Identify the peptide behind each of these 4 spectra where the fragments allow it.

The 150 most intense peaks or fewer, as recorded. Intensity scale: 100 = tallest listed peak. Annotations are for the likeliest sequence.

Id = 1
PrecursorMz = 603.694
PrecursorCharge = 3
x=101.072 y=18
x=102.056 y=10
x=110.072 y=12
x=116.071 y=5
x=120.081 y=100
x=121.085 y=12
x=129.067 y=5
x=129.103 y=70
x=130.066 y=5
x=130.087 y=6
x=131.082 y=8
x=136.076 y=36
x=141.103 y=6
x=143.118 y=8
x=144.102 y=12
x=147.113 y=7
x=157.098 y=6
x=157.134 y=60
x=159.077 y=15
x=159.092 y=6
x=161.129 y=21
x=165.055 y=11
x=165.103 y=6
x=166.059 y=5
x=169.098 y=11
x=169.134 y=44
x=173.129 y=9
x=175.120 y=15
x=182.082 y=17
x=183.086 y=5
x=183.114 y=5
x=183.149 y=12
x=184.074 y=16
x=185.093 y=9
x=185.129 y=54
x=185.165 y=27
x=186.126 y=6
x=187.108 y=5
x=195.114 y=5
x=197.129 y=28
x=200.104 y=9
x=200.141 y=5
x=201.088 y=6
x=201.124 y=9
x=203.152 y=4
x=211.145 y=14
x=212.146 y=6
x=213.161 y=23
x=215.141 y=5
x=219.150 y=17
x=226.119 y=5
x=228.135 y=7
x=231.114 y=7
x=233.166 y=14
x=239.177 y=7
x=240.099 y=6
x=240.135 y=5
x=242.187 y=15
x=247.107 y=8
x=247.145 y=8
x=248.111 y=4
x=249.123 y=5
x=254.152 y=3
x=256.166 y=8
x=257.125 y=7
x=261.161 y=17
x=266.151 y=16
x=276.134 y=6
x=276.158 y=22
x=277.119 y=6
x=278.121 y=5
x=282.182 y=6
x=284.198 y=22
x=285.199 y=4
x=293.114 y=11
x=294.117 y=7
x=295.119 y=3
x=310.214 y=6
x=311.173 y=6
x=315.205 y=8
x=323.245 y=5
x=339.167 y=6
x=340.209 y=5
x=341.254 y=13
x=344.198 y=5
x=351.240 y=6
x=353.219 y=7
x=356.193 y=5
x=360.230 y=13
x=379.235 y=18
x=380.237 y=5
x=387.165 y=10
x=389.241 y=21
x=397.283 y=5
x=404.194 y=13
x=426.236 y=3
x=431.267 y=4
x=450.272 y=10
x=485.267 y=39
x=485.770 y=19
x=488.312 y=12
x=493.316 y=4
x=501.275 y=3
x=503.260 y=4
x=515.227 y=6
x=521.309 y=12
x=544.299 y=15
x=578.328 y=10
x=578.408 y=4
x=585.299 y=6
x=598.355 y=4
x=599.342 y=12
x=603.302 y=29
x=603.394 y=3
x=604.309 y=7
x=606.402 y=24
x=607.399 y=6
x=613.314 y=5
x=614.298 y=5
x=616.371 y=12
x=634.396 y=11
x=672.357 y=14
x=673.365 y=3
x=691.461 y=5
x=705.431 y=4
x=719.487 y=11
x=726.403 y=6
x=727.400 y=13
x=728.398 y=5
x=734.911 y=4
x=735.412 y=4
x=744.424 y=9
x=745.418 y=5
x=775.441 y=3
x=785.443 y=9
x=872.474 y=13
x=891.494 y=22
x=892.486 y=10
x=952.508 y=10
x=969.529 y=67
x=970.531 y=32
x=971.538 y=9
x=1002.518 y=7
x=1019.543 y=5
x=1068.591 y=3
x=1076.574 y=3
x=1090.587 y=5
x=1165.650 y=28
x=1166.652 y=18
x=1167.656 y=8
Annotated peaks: no ion series assigned
Call: no peptide assigned

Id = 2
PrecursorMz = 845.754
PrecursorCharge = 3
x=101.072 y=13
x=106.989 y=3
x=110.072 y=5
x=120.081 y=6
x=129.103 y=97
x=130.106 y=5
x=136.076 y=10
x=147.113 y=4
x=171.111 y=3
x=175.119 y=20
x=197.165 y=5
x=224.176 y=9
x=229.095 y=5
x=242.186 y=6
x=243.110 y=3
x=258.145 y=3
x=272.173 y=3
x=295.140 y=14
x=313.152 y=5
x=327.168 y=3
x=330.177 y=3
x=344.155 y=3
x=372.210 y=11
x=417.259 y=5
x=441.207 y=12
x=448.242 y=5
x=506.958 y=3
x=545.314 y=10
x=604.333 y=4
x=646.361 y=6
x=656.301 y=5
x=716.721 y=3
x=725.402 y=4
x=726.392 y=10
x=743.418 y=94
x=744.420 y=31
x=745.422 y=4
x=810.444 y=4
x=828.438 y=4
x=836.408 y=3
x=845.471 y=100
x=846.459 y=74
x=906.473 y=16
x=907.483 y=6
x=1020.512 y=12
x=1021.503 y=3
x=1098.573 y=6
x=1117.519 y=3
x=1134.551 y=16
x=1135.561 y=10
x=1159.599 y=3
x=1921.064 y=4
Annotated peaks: 101.072: imm(Q), 120.081: imm(F), 136.076: imm(Y), 175.119: y1, 224.176: b2-H2O, 242.186: b2, 243.110: int(NQ), 295.140: int(PSQ-H2O), 313.152: int(PSQ), 327.168: int(PTQ), 344.155: int(SQQ), 372.210: y6(2+), 417.259: y3, 441.207: int(PSQQ), 545.314: y4, 646.361: y5, 656.301: int(PSQQQS), 725.402: y6-H2O, 726.392: y6-NH3, 743.418: y6, 744.420: y6 isotope, 745.422: y6 2nd isotope, 810.444: b7, 906.473: y7, 907.483: y7 isotope, 1020.512: y8, 1117.519: y9-NH3, 1134.551: y9, 1135.561: y9 isotope
Call: KLPSQQQSFNNQNNYPTQNKR at M+1 - 85% / KLPSQQQSFN[Deamidated]NQNNYPTQNKR - 5%
Either deamidation, or the instrument picked a heavier isotope.
Molecular formula: C107H168N36O36; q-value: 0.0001

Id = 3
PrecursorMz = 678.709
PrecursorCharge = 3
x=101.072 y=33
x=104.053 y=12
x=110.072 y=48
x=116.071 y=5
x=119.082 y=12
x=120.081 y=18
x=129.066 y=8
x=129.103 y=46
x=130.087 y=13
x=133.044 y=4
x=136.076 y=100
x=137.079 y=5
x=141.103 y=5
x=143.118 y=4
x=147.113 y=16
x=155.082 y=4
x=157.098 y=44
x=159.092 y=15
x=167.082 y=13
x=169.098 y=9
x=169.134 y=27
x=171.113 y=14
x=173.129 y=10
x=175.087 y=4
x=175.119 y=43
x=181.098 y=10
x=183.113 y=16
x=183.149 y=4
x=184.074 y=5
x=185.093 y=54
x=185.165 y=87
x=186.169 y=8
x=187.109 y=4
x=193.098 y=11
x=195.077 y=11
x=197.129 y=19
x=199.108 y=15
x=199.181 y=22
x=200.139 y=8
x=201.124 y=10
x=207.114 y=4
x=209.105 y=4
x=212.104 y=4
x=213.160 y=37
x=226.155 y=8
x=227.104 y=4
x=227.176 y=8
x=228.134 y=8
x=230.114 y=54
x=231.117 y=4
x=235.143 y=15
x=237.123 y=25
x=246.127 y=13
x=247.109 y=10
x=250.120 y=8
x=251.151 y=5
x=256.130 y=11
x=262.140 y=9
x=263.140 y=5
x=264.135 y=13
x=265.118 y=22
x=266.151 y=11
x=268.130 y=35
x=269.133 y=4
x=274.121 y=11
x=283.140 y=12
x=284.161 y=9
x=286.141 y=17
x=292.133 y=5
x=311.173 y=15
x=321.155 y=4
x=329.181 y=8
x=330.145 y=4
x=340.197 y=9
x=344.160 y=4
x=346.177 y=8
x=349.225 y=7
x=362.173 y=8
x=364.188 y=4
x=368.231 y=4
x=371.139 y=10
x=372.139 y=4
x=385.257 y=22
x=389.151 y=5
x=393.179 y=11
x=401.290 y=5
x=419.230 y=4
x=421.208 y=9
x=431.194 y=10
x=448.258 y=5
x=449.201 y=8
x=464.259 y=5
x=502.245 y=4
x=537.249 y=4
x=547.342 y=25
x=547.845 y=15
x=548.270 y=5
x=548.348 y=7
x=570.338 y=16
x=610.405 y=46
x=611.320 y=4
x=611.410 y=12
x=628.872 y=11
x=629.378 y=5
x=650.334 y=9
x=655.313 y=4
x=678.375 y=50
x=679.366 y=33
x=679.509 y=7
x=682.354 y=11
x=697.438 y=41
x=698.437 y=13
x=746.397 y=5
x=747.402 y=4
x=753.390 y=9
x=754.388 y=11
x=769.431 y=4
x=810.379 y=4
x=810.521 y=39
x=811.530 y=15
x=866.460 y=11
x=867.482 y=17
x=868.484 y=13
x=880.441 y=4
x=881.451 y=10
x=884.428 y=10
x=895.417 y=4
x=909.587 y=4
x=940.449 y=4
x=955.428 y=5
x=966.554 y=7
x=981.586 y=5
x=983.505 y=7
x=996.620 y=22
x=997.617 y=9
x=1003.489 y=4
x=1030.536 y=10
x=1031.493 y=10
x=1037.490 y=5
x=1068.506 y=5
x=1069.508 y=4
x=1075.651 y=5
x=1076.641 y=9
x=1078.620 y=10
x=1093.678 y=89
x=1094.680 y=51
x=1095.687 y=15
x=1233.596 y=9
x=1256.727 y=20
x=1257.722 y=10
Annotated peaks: 101.072: imm(Q), 136.076: imm(Y), 137.079: imm(Y) isotope, 157.098: a2, 167.082: b2-H2O, 175.119: y1, 185.093: b2, 266.151: int(PSV-H2O), 268.130: b3-H2O, 269.133: b3-H2O isotope, 284.161: int(PSV), 286.141: b3, 311.173: int(VTQ-H2O), 329.181: int(VTQ), 344.160: int(PTY-H2O), 346.177: int(TYV-H2O), 349.225: y6(2+), 362.173: int(PTY), 364.188: int(TYV), 368.231: y3-NH3, 385.257: y3, 393.179: int(TQY), 421.208: a4, 431.194: b4-H2O, 449.201: b4, 547.342: y10(2+), 547.845: y10(2+) isotope, 548.270: b5, 548.348: y10(2+) 2nd isotope, 610.405: y5, 611.410: y5 isotope, 628.872: y11(2+), 629.378: y11(2+) isotope, 678.375: precursor(3+), 697.438: y6, 698.437: y6 isotope, 810.521: y7, 811.530: y7 isotope, 909.587: y8, 940.449: b8, 996.620: y9, 997.617: y9 isotope, 1037.490: b9, 1075.651: y10-H2O, 1076.641: y10-NH3, 1093.678: y10, 1094.680: y10 isotope, 1095.687: y10 2nd isotope, 1256.727: y11, 1257.722: y11 isotope
Call: SPTYVTQYPSVLSPKPLR at M+1 - 99%
Molecular formula: C94H149N23O27; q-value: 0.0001

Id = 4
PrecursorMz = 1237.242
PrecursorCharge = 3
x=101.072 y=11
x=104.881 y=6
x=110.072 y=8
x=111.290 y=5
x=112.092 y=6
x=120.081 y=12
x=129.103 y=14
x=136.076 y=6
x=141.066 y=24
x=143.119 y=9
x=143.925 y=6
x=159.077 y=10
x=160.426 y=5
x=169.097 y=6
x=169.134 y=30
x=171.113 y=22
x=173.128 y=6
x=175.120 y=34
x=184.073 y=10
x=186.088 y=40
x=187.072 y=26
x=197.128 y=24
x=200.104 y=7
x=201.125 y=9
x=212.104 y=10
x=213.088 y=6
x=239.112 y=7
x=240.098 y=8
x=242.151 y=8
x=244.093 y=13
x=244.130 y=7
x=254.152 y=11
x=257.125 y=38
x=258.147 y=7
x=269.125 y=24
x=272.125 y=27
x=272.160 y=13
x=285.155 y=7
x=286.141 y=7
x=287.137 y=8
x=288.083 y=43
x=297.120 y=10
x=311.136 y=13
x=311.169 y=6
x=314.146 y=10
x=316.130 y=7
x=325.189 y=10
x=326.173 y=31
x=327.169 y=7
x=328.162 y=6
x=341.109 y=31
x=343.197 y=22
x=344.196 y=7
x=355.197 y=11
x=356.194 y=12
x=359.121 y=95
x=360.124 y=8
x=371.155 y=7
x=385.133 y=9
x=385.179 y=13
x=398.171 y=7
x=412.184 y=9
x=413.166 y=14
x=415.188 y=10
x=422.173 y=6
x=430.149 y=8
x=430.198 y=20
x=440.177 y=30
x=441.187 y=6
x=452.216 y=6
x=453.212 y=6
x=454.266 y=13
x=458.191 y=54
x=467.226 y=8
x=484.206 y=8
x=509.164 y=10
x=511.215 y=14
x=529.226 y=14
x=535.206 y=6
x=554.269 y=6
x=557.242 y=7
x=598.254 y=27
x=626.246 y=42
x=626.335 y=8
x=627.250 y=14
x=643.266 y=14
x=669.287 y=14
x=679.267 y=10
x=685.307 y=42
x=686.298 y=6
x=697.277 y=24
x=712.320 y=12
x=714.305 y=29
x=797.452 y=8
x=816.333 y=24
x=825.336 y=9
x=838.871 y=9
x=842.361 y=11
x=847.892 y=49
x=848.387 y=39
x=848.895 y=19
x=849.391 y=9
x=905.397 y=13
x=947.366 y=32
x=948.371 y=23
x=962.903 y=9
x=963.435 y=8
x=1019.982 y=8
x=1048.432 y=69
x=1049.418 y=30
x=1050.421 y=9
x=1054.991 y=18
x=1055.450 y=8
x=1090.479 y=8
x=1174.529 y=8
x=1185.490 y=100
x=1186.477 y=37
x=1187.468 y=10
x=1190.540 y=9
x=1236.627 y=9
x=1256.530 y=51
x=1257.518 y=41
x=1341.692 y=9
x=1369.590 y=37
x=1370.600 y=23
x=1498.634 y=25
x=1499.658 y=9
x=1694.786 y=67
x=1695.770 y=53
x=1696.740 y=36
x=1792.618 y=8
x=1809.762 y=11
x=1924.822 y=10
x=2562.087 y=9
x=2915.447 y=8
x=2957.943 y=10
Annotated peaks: 101.072: imm(Q), 110.072: imm(H), 136.076: imm(Y), 143.119: int(VA-CO), 159.077: a2, 169.134: int(PV-CO), 171.113: int(VA), 173.128: int(SL-CO), 175.120: y1, 186.088: int(AN), 187.072: b2, 197.128: int(PV), 200.104: int(AQ), 201.125: int(SL), 213.088: int(DP), 239.112: int(HT), 244.093: b3, 254.152: int(SLA-H2O), 257.125: int(QQ), 272.125: int(GDV), 272.160: int(SLA), 285.155: int(VAN), 286.141: int(DVA), 287.137: y2-NH3, 288.083: int(DGD), 314.146: int(NAQ), 326.173: int(PVE), 328.162: int(AQQ), 341.109: b4-H2O, 343.197: int(SLAA), 356.194: int(VANA), 359.121: b4, 360.124: b4 isotope, 440.177: b5-H2O, 458.191: b5, 467.226: y3, 511.215: b6-H2O, 529.226: b6, 598.254: y4, 626.246: b7-NH3, 627.250: b7-NH3 isotope, 643.266: b7, 685.307: y5, 697.277: b8-NH3, 714.305: b8, 816.333: y6, 825.336: b9-NH3, 838.871: y14-H2O(2+), 842.361: b9, 847.892: y14(2+), 848.387: y14(2+) isotope, 848.895: y14(2+) 2nd isotope, 849.391: y14(2+) 3rd isotope, 905.397: y15(2+), 947.366: y7, 948.371: y7 isotope, 962.903: y16(2+), 1048.432: y8, 1054.991: y18(2+), 1090.479: y19(2+), 1185.490: y9, 1190.540: y21(2+), 1256.530: y10, 1369.590: y11, 1370.600: y11 isotope, 1498.634: y12, 1694.786: y14, 1809.762: y15, 1924.822: y16
Call: ADGDVANAQQGTSLSLAAIDDPVELAHTMMSMYER at M+2 - 98%
Molecular formula: C154H247N43O57S3; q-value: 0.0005

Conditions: Species: Neurospora crassa. Sample conditions: strain: FGSC 2489; genotype: wild type; medium: Vogel's salts, pre-grown on 2% sucrose; treatment: cellobiose; dose: 0.5%; time: 2 minute. The proteins underwent trypsin digestion. What were the spectra measured on? Q Exactive.